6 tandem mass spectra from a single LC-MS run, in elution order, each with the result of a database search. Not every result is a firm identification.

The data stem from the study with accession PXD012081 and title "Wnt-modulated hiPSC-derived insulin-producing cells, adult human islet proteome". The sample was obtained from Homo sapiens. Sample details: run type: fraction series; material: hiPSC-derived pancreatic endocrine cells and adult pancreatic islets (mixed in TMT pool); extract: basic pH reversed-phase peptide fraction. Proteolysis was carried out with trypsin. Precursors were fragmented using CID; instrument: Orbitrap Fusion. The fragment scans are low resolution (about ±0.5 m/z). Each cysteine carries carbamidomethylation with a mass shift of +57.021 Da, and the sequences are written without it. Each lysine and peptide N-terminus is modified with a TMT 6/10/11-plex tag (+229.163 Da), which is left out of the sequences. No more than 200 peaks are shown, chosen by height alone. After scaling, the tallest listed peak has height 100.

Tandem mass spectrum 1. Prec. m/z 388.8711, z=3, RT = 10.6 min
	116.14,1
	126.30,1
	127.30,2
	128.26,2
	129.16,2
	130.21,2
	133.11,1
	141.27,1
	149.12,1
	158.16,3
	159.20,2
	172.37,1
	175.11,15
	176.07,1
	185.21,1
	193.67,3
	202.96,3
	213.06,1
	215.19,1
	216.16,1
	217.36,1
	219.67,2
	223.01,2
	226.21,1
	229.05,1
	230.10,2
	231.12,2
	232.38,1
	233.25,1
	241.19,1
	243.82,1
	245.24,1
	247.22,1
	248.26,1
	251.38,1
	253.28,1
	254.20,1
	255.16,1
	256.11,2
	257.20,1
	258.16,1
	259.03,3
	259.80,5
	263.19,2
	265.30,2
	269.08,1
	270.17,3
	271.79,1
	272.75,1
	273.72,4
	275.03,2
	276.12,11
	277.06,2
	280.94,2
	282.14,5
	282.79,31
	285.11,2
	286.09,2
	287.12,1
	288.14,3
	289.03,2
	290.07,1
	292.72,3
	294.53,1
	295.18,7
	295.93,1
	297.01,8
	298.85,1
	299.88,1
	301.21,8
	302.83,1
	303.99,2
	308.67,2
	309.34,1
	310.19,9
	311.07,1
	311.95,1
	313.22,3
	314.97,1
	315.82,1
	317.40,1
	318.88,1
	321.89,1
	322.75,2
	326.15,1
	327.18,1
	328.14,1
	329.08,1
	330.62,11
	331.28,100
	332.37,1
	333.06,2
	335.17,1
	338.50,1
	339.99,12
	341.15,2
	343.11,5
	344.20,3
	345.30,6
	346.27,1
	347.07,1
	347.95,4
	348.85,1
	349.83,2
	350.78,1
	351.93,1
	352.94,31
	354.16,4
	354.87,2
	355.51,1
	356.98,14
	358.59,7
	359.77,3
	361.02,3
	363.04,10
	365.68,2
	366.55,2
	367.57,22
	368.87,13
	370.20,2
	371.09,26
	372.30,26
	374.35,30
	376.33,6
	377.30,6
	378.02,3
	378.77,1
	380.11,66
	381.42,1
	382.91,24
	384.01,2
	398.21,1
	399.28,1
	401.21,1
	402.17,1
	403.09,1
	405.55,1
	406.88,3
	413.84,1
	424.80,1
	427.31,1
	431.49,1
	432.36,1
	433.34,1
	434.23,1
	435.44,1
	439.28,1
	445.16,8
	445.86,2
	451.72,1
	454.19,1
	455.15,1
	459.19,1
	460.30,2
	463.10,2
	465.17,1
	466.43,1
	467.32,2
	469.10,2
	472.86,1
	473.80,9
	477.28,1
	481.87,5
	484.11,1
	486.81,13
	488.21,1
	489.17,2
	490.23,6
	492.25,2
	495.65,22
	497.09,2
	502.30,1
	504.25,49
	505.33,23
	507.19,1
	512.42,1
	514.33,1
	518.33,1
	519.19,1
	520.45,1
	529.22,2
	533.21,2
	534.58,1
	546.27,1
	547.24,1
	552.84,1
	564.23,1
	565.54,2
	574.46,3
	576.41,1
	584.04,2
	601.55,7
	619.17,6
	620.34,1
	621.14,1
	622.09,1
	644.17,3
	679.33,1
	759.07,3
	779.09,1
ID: RCDDLTR [possible]
Ions assigned: 331.28 b3^2+, 380.11 b4-H2O^2+ or b4-NH3^2+, 504.25 y4, 372.30 y3-NH3, 371.09 y3-H2O, 382.91 prec-H2O^3+, 495.65 b6^2+, 175.11 y1, 486.81 b6-H2O^2+, 276.12 y2, 310.19 y5^2+, 301.21 y5-H2O^2+, 619.17 y5, 620.34 y5 iso1

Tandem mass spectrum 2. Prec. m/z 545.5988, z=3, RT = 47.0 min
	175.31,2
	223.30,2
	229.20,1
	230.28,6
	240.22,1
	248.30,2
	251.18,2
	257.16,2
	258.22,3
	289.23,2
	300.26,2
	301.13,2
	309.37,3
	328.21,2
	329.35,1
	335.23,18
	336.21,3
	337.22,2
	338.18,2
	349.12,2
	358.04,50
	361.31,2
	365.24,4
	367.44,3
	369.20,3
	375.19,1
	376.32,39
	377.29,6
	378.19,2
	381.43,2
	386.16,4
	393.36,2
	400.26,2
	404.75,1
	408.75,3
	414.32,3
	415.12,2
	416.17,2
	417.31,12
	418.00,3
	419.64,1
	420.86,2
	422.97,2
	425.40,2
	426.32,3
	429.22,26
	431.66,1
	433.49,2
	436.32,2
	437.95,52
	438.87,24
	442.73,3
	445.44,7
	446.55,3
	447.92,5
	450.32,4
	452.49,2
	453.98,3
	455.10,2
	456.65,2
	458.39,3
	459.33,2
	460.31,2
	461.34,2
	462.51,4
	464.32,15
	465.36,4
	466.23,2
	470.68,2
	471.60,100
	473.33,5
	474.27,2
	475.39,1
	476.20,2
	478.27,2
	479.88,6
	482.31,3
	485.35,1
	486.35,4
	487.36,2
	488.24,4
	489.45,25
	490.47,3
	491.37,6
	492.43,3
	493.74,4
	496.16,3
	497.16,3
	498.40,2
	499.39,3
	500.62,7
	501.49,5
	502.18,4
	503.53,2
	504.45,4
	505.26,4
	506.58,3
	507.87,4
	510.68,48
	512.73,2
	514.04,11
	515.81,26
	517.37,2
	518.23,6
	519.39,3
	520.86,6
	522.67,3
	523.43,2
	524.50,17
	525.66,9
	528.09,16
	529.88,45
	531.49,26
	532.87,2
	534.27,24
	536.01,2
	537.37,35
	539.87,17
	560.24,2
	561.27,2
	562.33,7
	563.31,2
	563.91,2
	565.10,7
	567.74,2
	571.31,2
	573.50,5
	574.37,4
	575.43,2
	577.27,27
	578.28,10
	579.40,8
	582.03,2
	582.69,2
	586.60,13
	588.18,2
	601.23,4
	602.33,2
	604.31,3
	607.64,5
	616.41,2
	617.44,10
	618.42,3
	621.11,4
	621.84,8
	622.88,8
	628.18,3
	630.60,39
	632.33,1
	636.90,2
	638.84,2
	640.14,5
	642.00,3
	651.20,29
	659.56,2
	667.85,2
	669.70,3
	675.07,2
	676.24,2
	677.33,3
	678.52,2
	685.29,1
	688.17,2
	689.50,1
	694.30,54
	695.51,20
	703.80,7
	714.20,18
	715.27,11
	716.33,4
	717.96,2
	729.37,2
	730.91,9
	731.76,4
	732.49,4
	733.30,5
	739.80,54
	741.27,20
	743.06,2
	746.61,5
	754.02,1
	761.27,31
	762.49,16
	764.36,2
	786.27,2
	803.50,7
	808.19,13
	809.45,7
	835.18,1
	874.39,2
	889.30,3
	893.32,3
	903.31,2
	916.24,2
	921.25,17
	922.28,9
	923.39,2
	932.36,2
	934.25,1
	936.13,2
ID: GYEDGGIHLECR [probable]
Elemental formula: C66[13C]4H108N19[15N]O23S | Error: +1.5 ppm | Residues the ladder does not order: G1-D4
Ions assigned: 471.60 y8^2+, 694.30 b4, 529.88 b8^2+, 376.32 b5^2+, 651.20 b10^2+, 577.27 y4, 714.20 y5, 335.23 y2, 539.87 prec-H2O^3+, 921.25 b7, 464.32 y3, 586.60 b9^2+, 808.19 b6, 578.28 y4 iso1, 922.28 b7 iso1, 730.91 b11^2+, 465.36 y3 iso1

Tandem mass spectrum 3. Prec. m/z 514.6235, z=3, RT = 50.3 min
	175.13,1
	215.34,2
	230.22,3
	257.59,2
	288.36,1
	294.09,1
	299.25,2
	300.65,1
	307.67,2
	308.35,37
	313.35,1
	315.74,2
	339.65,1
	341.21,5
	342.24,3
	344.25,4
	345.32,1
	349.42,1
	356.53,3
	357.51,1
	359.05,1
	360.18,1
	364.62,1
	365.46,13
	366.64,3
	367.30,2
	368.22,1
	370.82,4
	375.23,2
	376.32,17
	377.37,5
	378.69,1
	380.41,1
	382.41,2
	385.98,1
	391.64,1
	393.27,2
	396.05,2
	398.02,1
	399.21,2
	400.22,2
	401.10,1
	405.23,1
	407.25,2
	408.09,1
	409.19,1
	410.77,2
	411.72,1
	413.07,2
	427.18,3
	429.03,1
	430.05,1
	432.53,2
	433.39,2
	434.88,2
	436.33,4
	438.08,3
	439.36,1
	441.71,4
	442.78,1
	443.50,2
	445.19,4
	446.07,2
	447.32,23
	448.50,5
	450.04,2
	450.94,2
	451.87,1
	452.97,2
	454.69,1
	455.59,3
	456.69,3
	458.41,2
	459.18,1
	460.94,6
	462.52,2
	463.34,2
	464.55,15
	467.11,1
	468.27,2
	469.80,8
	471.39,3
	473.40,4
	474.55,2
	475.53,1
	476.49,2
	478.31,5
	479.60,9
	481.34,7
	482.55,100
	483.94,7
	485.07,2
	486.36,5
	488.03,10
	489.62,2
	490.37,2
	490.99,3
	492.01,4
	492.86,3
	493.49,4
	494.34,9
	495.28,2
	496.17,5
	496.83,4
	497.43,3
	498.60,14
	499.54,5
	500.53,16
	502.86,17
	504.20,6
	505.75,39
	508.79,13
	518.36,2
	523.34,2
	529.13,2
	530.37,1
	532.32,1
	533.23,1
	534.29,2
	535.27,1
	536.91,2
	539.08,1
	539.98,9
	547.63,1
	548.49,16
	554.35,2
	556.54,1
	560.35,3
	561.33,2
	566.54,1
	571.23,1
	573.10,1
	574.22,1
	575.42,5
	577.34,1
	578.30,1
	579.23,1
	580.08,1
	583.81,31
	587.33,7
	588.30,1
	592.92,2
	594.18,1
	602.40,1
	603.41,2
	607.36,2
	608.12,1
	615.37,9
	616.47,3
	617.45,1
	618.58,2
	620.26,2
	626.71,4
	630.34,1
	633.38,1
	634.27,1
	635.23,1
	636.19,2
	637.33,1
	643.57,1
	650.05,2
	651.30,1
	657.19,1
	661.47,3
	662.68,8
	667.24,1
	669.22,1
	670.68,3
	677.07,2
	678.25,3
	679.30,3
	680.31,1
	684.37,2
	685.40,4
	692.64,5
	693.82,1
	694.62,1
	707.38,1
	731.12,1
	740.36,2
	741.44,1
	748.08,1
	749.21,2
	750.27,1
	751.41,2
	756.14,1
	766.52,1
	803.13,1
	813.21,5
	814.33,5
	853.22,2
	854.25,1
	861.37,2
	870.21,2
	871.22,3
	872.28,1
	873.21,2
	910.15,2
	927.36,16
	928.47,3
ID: VEEPENPAAK [likely]
Ions assigned: 308.35 y4^2+, 583.81 b9^2+, 447.32 y2, 376.32 y1, 548.49 b8^2+, 927.36 b6, 464.55 b6^2+, 365.46 y5^2+, 508.79 prec-H2O^3+, 615.37 y4, 587.33 b3, 448.50 y2 iso1, 377.37 y1 iso1, 928.47 b6 iso1, 616.47 y4 iso1, 684.37 b4, 588.30 b3 iso1

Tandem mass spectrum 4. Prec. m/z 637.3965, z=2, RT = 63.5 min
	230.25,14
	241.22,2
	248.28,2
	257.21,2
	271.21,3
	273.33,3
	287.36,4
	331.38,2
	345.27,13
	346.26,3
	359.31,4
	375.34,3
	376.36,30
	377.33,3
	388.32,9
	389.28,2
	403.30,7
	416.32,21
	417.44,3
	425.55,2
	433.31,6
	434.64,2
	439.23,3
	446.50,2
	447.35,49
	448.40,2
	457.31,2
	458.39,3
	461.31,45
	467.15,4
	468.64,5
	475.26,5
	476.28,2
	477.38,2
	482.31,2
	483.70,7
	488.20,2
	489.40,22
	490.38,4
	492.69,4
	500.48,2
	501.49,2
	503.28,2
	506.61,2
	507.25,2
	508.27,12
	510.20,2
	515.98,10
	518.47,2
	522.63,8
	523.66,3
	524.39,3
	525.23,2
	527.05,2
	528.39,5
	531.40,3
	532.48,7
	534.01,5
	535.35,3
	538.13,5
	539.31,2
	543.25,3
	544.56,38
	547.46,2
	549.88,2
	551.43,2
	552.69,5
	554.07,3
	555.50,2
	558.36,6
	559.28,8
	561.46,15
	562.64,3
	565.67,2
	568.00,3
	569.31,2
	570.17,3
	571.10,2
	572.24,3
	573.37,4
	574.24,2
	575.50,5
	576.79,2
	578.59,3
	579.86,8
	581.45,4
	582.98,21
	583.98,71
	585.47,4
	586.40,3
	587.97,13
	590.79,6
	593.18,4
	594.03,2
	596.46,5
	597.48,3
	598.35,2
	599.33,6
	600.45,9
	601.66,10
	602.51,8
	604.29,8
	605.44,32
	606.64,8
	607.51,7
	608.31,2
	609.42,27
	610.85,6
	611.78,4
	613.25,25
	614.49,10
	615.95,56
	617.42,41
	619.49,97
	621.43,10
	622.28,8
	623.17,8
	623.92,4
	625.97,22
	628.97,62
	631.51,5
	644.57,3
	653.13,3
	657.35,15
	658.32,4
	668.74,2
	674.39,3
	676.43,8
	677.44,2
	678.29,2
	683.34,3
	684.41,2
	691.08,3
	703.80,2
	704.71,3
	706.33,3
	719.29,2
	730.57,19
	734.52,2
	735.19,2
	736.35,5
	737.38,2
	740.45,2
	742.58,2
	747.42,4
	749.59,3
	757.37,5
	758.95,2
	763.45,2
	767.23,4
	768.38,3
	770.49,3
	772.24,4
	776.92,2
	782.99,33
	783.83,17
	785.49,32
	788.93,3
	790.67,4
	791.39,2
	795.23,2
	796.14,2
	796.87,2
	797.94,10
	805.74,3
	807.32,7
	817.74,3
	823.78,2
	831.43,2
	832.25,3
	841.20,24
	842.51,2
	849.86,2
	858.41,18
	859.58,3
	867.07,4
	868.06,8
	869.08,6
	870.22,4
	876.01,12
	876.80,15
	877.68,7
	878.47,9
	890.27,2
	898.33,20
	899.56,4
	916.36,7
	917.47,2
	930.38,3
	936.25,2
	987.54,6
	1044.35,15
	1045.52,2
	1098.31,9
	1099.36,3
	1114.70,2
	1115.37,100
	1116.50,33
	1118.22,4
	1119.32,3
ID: GEQIQLK [probable]
Elemental formula: C51[13C]8H102N12[15N]2O16 | Error: -1.8 ppm | Residues the ladder does not order: G1-E2
Ions assigned: 617.42 y3, 785.49 b5, 376.36 y1, 489.40 y2, 416.32 b2, 730.57 y4, 657.35 b4, 600.45 y3-NH3, 388.32 a2, 359.31 y1-NH3, 658.32 b4 iso1, 490.38 y2 iso1, 417.44 b2 iso1, 377.33 y1 iso1

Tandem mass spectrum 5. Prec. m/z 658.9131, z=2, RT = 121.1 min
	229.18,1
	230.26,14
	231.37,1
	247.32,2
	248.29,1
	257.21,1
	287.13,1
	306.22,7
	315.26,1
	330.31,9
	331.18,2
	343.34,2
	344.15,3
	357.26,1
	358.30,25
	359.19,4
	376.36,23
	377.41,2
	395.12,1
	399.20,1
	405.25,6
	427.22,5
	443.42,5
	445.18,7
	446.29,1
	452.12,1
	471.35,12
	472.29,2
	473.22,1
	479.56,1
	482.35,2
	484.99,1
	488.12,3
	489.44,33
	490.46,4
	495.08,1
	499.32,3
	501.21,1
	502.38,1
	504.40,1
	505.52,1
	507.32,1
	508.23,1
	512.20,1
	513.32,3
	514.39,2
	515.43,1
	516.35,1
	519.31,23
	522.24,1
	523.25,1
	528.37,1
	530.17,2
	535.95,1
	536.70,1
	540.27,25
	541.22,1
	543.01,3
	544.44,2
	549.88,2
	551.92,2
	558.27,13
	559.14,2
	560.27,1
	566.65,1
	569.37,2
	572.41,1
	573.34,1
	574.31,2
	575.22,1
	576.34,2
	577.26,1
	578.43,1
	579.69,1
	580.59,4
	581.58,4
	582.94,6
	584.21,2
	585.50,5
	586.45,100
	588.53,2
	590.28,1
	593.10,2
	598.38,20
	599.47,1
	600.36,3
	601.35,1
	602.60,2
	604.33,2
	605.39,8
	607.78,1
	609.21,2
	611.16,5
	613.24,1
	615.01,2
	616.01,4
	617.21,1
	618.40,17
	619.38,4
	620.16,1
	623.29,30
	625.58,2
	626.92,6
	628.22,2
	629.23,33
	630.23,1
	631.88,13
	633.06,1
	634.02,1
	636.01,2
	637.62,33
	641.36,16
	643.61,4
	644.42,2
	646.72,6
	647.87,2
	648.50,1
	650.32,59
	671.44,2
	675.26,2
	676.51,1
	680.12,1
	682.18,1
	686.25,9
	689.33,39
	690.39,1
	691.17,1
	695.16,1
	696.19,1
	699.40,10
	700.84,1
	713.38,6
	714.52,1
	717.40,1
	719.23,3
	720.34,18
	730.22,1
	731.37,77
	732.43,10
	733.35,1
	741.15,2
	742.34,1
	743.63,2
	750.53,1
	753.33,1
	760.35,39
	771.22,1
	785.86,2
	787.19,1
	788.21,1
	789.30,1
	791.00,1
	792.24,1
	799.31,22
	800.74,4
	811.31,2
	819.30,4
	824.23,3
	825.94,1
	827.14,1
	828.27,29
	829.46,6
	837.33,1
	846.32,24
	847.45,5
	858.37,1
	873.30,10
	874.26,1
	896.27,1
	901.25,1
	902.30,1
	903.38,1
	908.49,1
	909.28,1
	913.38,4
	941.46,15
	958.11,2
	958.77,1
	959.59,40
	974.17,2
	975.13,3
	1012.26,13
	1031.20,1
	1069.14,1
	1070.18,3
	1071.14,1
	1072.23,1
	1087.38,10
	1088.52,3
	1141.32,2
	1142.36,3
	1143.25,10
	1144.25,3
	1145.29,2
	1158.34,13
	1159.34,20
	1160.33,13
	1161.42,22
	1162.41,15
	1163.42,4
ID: QLDIELK [possible]; alternatively QLDLELK [possible]
Ions assigned (first sequence): 586.45 b3, 731.37 y4, 650.32 prec-H2O^2+, 959.59 y6, 489.44 y2, 828.27 b5, 358.30 b1 or y1-H2O, 846.32 y5, 376.36 y1, 618.40 y3, 941.46 b6, 558.27 a3, 471.35 b2, 699.40 b4, 732.43 y4 iso1, 330.31 a1, 713.38 y4-H2O, 847.45 y5 iso1, 443.42 a2, 490.46 y2 iso1, 619.38 y3 iso1, 600.36 y3-H2O, 377.41 y1 iso1, 569.37 b3-NH3, 472.29 b2 iso1, 601.35 y3-H2O iso1, 714.52 y4-H2O iso1

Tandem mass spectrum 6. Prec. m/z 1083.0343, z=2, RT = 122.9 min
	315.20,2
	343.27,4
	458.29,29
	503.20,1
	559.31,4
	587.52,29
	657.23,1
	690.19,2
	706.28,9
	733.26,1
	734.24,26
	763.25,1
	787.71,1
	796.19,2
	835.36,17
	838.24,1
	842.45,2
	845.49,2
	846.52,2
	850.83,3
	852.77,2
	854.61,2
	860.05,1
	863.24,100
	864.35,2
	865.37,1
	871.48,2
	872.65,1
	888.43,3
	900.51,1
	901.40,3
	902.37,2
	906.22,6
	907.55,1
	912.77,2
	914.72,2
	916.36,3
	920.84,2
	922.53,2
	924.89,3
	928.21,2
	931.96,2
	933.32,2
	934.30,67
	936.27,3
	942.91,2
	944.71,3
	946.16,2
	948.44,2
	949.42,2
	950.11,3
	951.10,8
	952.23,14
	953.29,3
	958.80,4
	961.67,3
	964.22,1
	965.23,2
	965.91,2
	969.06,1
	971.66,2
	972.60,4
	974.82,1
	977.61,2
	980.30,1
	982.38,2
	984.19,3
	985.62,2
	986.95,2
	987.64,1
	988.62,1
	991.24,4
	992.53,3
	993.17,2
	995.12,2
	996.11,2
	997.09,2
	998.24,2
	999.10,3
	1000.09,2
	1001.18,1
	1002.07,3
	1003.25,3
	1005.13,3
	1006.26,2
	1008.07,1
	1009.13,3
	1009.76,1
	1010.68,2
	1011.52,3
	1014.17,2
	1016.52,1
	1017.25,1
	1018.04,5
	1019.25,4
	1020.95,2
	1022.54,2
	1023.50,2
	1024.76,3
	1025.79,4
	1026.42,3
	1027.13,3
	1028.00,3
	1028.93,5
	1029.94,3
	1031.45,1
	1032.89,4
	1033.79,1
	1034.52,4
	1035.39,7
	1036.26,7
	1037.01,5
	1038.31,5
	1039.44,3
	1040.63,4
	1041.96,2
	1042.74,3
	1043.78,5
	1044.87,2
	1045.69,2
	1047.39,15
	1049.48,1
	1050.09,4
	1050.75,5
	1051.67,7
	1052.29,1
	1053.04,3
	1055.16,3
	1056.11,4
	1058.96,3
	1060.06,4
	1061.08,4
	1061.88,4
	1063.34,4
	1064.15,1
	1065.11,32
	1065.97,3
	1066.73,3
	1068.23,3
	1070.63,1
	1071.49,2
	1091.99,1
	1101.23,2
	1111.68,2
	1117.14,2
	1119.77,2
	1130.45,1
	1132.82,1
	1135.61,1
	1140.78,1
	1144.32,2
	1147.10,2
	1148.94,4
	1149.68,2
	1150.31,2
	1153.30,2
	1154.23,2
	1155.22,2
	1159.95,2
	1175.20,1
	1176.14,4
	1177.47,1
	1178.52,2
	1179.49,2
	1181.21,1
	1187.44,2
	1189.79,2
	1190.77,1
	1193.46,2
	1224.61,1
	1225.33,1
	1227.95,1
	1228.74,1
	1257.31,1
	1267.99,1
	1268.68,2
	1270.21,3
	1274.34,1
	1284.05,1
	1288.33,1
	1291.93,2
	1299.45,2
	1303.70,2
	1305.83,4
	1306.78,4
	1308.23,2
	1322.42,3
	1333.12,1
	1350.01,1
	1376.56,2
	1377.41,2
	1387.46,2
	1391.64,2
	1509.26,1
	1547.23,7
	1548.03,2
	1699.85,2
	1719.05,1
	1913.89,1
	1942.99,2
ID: none found